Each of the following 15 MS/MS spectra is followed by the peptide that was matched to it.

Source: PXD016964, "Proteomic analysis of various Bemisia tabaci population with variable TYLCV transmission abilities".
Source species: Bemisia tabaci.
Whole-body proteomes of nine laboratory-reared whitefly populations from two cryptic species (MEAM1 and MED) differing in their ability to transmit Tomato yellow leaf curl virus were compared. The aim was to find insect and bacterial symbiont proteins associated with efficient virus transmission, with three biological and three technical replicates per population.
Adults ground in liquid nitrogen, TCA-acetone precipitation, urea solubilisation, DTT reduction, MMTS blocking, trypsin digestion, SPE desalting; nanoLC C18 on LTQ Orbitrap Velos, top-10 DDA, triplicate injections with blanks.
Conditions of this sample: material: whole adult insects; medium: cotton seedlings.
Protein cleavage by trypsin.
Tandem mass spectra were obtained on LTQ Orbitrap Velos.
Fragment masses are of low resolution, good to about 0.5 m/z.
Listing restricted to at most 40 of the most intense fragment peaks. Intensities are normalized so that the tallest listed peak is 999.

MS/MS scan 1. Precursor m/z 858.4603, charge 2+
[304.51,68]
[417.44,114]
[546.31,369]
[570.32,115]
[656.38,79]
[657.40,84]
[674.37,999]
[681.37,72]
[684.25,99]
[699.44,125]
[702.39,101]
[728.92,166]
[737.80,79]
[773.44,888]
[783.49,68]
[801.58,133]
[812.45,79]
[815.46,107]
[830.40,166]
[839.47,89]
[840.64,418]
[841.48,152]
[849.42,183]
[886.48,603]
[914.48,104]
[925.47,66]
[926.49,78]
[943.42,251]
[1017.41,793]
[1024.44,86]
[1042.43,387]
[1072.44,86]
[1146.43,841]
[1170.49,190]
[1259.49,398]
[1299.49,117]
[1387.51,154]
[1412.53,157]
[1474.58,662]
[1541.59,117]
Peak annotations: 674.37 y5 | 773.44 y6 | 1146.43 y9 | 1017.41 y8 | 1474.58 y12 | 886.48 y7 | 1259.49 y10 | 1042.43 b9 | 546.31 y4 | 943.42 b8 | 1170.49 b10 | 849.42 precursor-H2O(2+) | 728.92 y12-H2O(2+) | 830.40 b7 | 1412.53 b12 | 1387.51 y11 | 699.44 b6 | 1299.49 b11 | 1541.59 b13 | 570.32 b5 | 1024.44 b9-H2O | 812.45 b7-H2O | 656.38 y5-H2O | 737.80 y12(2+) | 926.49 b8-NH3 | 681.37 b6-H2O | 925.47 b8-H2O
What it could be: {"LQSQLEMLVQELER": 0.90}
Modifications: none; Calculated monoisotopic mass: 1714.8924 Da; Precursor mass error: +8.0 ppm; Backbone bonds with an ion: 12 of 13

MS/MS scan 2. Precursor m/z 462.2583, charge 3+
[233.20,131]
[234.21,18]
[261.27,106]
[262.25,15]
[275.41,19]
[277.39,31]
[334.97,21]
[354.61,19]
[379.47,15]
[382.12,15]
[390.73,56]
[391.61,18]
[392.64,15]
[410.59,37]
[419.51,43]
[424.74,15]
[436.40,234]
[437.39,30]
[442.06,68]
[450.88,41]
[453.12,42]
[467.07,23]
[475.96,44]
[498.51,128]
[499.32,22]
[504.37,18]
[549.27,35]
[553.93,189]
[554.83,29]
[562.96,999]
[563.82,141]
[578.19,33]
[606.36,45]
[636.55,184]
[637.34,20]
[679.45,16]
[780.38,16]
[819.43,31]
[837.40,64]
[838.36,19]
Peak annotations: 562.96 y9(2+) | 553.93 y9-H2O(2+) | 636.55 y10(2+) | 233.20 a2 | 498.51 y8(2+) | 261.27 b2 | 442.06 y7(2+) | 549.27 b9(2+) | 277.39 y4(2+) | 334.97 y5(2+)
What it could be: {"LFEIVDDHKLR": 0.99}
Modifications: none; Calculated monoisotopic mass: 1383.7510 Da; Precursor mass error: +1.5 ppm; Backbone bonds with an ion: 7 of 10

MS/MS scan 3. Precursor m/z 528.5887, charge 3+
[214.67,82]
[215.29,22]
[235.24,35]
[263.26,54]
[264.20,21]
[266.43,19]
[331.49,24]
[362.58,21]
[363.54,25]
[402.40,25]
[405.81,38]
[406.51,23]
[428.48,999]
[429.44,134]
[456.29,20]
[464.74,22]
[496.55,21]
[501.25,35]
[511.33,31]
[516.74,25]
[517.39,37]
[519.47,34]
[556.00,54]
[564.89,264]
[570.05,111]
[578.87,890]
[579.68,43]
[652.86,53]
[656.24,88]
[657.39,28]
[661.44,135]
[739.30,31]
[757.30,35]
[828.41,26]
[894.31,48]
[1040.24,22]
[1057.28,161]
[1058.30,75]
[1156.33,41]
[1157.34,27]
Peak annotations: 428.48 y4 | 578.87 b10(2+) | 1057.28 b9 | 661.44 y12(2+) | 429.44 y4 13C | 570.05 b10-H2O(2+) | 656.24 b5 | 214.67 y4(2+) | 1058.30 b9 13C | 263.26 b2 | 1156.33 b10 | 235.24 a2 | 757.30 b6 | 657.39 b5 13C | 1157.34 b10 13C | 828.41 b7 | 464.74 y9(2+)
What it could be: {"VYFDMTADNVPVGR": 0.99}
Modifications: none; Calculated monoisotopic mass: 1582.7450 Da; Precursor mass error: -0.4 ppm; Backbone bonds with an ion: 6 of 13

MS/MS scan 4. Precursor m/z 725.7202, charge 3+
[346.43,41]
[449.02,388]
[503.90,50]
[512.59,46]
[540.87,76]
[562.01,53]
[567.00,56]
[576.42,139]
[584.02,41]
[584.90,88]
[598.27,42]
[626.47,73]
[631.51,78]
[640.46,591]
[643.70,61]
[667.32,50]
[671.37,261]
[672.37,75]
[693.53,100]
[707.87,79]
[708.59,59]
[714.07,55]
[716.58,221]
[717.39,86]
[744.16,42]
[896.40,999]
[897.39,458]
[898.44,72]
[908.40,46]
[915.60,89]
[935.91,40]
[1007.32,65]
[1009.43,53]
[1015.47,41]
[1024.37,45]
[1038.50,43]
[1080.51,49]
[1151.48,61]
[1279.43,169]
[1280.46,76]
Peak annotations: 896.40 y8 | 640.46 b11(2+) | 897.39 y8 13C | 449.02 y8(2+) | 671.37 y6 | 1279.43 b11 | 576.42 b10(2+) | 915.60 b16(2+) | 707.87 y13(2+) | 540.87 b9(2+) | 1280.46 b11 13C | 672.37 y6 13C | 1151.48 b10 | 1009.43 b8 | 1080.51 b9 | 908.40 b7 | 512.59 y9(2+) | 1024.37 y9 | 598.27 b5 | 584.02 y11(2+)
What it could be: {"LQKVEYFTAAQPQPEVAQK": 0.99}
Modifications: none; Calculated monoisotopic mass: 2174.1372 Da; Precursor mass error: +0.7 ppm; Backbone bonds with an ion: 9 of 18

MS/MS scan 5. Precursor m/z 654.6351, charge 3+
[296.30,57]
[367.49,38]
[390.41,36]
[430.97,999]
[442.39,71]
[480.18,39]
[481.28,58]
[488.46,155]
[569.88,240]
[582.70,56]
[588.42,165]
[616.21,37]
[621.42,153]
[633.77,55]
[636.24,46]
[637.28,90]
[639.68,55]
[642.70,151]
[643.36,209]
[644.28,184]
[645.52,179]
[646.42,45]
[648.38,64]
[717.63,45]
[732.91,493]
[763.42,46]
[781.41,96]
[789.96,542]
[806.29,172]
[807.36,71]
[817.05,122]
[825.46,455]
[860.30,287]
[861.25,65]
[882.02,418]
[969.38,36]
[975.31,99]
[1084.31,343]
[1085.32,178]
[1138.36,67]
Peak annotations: 430.97 y7(2+) | 789.96 y12(2+) | 732.91 y11(2+) | 825.46 y13(2+) | 882.02 y14(2+) | 1084.31 b9-H2O | 860.30 y7 | 569.88 y9(2+) | 643.36 b6-H2O | 1085.32 b9-H2O 13C | 806.29 b7-H2O | 588.42 y14(3+) | 488.46 y8(2+) | 642.70 y10-NH3(2+) or y10-H2O(2+) | 975.31 y8 | 1138.36 y9 | 861.25 y7 13C | 648.38 y5 | 481.28 b5-NH3 | 763.42 y6 | 480.18 b5-H2O | 969.38 b8-H2O
What it could be: {"QAIANYYYDPDEESKR": 0.99}
Modifications: none; Calculated monoisotopic mass: 1960.8803 Da; Precursor mass error: +1.6 ppm; Backbone bonds with an ion: 9 of 15

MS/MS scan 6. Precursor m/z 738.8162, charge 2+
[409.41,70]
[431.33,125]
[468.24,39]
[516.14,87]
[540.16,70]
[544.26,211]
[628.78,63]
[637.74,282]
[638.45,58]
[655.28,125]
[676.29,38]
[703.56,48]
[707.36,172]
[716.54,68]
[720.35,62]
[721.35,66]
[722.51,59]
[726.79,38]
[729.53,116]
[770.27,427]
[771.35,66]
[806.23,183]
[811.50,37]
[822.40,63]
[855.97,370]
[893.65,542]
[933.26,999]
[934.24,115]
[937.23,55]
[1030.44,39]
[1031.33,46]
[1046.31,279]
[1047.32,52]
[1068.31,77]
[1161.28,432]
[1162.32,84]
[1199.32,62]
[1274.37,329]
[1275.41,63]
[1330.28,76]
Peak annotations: 933.26 y7 | 1161.28 y9 | 770.27 y6 | 1274.37 y10 | 637.74 y10(2+) | 1046.31 y8 | 544.26 b5 | 707.36 b6 | 655.28 y5 | 431.33 b4 | 729.53 precursor-H2O(2+) | 934.24 y7 13C | 516.14 a5 | 1162.32 y9 13C | 1068.31 b9 | 1330.28 b11 | 540.16 y4 | 771.35 y6 13C | 1275.41 y10 13C | 822.40 b7 | 628.78 y10-H2O(2+) | 1199.32 b10 | 937.23 b8 | 1047.32 y8 13C
What it could be: {"AMLDLYDDMMMK": 0.99}
Modifications: none; Calculated monoisotopic mass: 1475.6169 Da; Precursor mass error: +0.7 ppm; Backbone bonds with an ion: 10 of 11

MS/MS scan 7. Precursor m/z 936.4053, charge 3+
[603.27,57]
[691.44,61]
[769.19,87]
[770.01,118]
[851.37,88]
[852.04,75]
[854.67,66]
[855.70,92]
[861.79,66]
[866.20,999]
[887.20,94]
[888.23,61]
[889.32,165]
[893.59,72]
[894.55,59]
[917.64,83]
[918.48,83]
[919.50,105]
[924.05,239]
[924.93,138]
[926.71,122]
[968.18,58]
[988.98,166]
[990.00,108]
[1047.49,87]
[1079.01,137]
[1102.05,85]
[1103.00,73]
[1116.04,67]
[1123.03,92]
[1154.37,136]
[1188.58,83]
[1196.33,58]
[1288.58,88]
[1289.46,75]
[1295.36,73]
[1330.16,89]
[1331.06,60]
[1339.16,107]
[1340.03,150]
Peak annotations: 1340.03 y22(2+) | 1154.37 b10-NH3 | 919.50 y7 | 1047.49 y8 | 1295.36 y10 | 893.59 y22(3+) | 1116.04 y18(2+) | 1196.33 y9
What it could be: {"ELC(mmts)ANHDITQIVEVC(mmts)QEEDKENR": 0.90}
Modifications: methylthio (MMTS) blocking on C3 and methylthio (MMTS) blocking on C15; Calculated monoisotopic mass: 2806.2030 Da; Precursor mass error: -3.2 ppm; Backbone bonds with an ion: 6 of 22

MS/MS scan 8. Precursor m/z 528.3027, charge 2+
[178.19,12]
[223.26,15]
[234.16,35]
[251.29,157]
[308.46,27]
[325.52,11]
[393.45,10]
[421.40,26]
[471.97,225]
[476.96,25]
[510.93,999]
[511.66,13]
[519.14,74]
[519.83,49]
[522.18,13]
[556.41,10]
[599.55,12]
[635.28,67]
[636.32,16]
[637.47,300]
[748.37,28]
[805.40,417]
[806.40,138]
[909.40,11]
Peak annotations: 805.40 y7 | 471.97 y8(2+) | 251.29 b2 | 806.40 y7 13C | 519.14 precursor-H2O(2+) | 635.28 y5 | 234.16 b2-NH3 | 748.37 y6 | 421.40 b4 | 636.32 y5 13C | 909.40 b8
What it could be: {"LHGIINNFK": 0.99}
Modifications: none; Calculated monoisotopic mass: 1054.5924 Da; Precursor mass error: -1.4 ppm; Backbone bonds with an ion: 5 of 8

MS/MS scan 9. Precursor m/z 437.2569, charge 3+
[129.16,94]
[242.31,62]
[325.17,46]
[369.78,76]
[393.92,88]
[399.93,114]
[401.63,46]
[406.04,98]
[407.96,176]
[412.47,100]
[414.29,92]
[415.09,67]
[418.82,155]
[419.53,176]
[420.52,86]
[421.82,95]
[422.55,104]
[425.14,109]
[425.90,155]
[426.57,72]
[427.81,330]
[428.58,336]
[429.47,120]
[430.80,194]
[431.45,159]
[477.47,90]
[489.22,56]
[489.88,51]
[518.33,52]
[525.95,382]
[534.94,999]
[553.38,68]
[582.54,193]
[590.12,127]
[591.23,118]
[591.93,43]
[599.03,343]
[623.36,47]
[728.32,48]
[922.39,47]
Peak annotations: 534.94 y9(2+) | 525.95 y9-H2O(2+) | 599.03 y10(2+) | 427.81 y7(2+) | 582.54 b10(2+) | 431.45 precursor-H2O(3+) | 418.82 y7-H2O(2+) | 399.93 y10(3+) | 129.16 y1-H2O | 477.47 y8(2+) | 242.31 b2 | 518.33 b9(2+) | 922.39 b8
What it could be: {"IKDVQNSHIKK": 0.98}
Modifications: none; Calculated monoisotopic mass: 1308.7514 Da; Precursor mass error: -1.9 ppm; Backbone bonds with an ion: 7 of 10

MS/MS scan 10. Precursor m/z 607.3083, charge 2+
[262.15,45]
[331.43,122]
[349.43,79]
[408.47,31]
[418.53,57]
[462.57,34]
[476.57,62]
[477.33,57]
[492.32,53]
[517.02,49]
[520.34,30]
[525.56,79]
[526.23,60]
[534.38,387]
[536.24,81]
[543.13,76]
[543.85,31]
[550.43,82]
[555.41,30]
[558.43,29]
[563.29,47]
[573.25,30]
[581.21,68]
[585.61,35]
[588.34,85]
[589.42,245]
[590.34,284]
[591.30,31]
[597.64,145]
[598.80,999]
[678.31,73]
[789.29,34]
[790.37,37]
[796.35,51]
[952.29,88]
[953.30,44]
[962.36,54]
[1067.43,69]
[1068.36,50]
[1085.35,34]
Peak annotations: 598.80 precursor-H2O(2+) | 534.38 b9(2+) | 952.29 b8 | 550.43 y9(2+) | 536.24 b4 | 678.31 y6 | 1067.43 b9 | 581.21 y5 | 962.36 y8 | 796.35 b6 | 1068.36 b9 13C | 563.29 y5-H2O | 262.15 y2 | 953.30 b8 13C | 789.29 y7-NH3
What it could be: {"NHRQPYGVDK": 0.99}
Modifications: none; Calculated monoisotopic mass: 1212.6000 Da; Precursor mass error: +1.7 ppm; Backbone bonds with an ion: 7 of 9

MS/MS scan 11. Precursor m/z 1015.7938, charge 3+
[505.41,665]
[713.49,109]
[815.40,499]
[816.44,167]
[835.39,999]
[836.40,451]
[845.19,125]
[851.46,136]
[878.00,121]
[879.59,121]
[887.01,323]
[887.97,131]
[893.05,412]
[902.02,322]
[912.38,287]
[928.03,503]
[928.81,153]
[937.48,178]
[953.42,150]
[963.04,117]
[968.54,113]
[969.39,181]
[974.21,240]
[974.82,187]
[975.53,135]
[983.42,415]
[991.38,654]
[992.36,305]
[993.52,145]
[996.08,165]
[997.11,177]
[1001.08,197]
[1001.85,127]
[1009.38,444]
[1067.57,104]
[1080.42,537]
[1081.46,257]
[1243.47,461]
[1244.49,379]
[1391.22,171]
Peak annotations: 505.41 y9(2+) | 991.38 y9-H2O | 1080.42 y10 | 928.03 y25(3+) | 815.40 y7 | 1243.47 y11 | 1009.38 y9 | 983.42 b17(2+) | 1244.49 y11 13C | 902.02 b16(2+) | 992.36 y9-H2O 13C | 912.38 y8 | 1081.46 y10 13C | 974.21 b17-H2O(2+) | 1391.22 y25(2+) | 816.44 y7 13C | 845.19 b15(2+) | 1067.57 b19(2+)
What it could be: {"YTPSDENPHADFADEIYAPPPSEVLDR": 0.90}
Modifications: none; Calculated monoisotopic mass: 3044.3676 Da; Precursor mass error: -2.6 ppm; Backbone bonds with an ion: 7 of 26

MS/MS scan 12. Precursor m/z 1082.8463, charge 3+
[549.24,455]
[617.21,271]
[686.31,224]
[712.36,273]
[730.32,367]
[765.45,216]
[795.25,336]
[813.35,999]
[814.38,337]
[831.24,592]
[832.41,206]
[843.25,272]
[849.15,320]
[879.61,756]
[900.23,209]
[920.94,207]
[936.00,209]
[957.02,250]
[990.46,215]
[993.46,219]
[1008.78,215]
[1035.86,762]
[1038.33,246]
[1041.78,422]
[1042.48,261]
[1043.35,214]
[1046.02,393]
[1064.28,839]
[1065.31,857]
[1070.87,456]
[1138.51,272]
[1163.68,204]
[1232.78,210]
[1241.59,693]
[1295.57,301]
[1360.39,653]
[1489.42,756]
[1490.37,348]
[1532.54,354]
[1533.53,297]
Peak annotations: 879.61 y17(2+) | 1489.42 b15 | 1241.59 b25(2+) | 1360.39 b14 | 831.24 y16(2+) | 1532.54 y15 | 1490.37 b15 13C | 795.25 b24(3+) | 1295.57 y25(2+) | 1533.53 y15 13C | 843.25 b9 | 990.46 b29(3+) | 1008.78 y19(2+) | 1163.68 b23(2+)
What it could be: {"AAAGEKEGEAESTEEPKPVAETNGVKEETATS": 0.90}
Modifications: none; Calculated monoisotopic mass: 3245.5059 Da; Precursor mass error: +3.4 ppm; Backbone bonds with an ion: 11 of 31

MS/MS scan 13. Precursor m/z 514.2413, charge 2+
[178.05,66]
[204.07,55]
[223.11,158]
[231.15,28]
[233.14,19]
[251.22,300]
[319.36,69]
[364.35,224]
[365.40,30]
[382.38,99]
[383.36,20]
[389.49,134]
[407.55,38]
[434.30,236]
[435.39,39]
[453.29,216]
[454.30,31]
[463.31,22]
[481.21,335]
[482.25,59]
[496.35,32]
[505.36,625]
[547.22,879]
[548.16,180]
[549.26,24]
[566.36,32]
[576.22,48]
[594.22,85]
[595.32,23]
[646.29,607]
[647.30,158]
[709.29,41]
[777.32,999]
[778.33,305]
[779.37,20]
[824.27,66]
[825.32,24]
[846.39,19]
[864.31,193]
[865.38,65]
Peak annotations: 777.32 y7 | 547.22 y5 | 505.36 precursor-H2O(2+) | 646.29 y6 | 481.21 b4 | 778.33 y7 13C | 251.22 b2 | 434.30 y4 | 864.31 y8 | 548.16 y5 13C | 647.30 y6 13C | 223.11 a2 | 389.49 y7(2+) | 594.22 b5 | 824.27 b7 | 865.38 y8 13C | 482.25 b4 13C | 204.07 y2 | 576.22 b5-H2O | 709.29 b6 | 435.39 y4 13C | 825.32 b7 13C | 595.32 b5 13C | 846.39 y8-H2O | 233.14 b2-H2O
What it could be: {"YSMVIDDGK": 0.99}
Modifications: none; Calculated monoisotopic mass: 1026.4692 Da; Precursor mass error: -1.1 ppm; Backbone bonds with an ion: 7 of 8

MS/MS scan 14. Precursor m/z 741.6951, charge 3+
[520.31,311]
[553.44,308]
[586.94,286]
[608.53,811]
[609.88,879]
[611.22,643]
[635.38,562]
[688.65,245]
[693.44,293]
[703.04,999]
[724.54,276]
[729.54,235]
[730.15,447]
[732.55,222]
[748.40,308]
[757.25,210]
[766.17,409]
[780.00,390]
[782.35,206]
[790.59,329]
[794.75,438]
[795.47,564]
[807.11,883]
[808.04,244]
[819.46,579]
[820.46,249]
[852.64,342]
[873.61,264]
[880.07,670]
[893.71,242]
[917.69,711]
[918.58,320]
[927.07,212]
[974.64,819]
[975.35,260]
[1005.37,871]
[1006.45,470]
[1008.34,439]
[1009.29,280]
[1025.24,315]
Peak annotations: 703.04 b13(2+) | 807.11 y14(2+) | 609.88 b12(2+) | 1005.37 y8 | 974.64 b18(2+) | 608.53 y10(2+) | 611.22 b6 | 819.46 y7 | 635.38 y5 | 1006.45 y8 13C | 730.15 y12(2+) | 1008.34 b10 | 794.75 b15(2+) | 852.64 b16(2+) | 1025.24 b19(2+) | 520.31 y4 | 553.44 b11(2+) | 748.40 y6 | 1009.29 b10 13C | 820.46 y7 13C
What it could be: {"DAGHMVPGDQPIWALDMITR": 0.99}
Modifications: none; Calculated monoisotopic mass: 2222.0612 Da; Precursor mass error: +1.0 ppm; Backbone bonds with an ion: 11 of 19

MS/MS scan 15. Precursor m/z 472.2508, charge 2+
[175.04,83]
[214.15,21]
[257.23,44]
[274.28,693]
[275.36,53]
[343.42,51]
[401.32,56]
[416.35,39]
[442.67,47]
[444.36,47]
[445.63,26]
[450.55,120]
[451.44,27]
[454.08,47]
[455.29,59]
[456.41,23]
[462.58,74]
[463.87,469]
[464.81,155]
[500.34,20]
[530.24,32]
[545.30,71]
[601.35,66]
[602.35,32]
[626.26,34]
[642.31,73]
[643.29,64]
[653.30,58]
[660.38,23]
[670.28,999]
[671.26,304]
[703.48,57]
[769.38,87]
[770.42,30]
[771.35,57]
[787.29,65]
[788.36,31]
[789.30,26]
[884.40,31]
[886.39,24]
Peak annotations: 670.28 b6 | 274.28 y2 | 671.26 b6 13C | 769.38 b7 | 175.04 y1 | 642.31 a6 | 601.35 y5 | 787.29 y7 | 653.30 b6-NH3 | 444.36 b4 | 257.23 y2-NH3 | 602.35 y5 13C | 788.36 y7 13C | 214.15 b2 | 500.34 y4
What it could be: {"RGETPEVR": 0.99}
Modifications: none; Calculated monoisotopic mass: 942.4883 Da; Precursor mass error: -1.3 ppm; Backbone bonds with an ion: 6 of 7